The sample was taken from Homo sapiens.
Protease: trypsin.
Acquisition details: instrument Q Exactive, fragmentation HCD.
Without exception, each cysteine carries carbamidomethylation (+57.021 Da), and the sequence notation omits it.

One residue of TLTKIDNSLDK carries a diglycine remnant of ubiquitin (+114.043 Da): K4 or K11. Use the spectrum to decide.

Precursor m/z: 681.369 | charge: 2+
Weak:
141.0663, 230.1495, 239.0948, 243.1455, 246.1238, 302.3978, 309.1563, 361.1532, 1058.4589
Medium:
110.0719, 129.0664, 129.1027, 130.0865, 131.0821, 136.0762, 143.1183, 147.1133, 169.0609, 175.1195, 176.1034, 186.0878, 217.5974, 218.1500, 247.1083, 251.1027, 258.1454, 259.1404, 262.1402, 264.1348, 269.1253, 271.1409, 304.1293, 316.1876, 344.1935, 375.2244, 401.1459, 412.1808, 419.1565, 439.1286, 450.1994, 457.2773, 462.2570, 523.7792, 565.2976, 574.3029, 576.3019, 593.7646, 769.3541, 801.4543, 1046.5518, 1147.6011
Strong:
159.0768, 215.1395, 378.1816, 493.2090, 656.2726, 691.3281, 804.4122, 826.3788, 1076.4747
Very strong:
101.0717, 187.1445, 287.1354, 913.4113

The observation of y1 at 147.1133, y6 at 691.3281 and y7 at 804.4122 is consistent with K4 and inconsistent with K11. The peptide is TLTK[GG]IDNSLDK, with the modification on K4.

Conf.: 99%
Peak labels:
187.1445: a2
804.4122: y7
215.1395: b2
691.3281: y6
574.3029: y9^2
147.1133: y1
129.1027: y1-H2O
262.1402: y2
1147.6011: y9
576.3019: y5
130.0865: y1-NH3
1046.5518: y8
523.7792: y8^2
462.2570: y4
565.2976: y9-H2O^2
457.2773: internal LTK[GG]
316.1876: b3
375.2244: y3
Probable co-eluting peptide: TGQYSGIYDCAK [z=2] - b2 159.0768, y2 218.1500, b3 287.1354, y3 378.1816, b4 450.1994, y4 493.2090, y5 656.2726, y6 769.3541, y7 826.3788, y8 913.4113, y9 1076.4747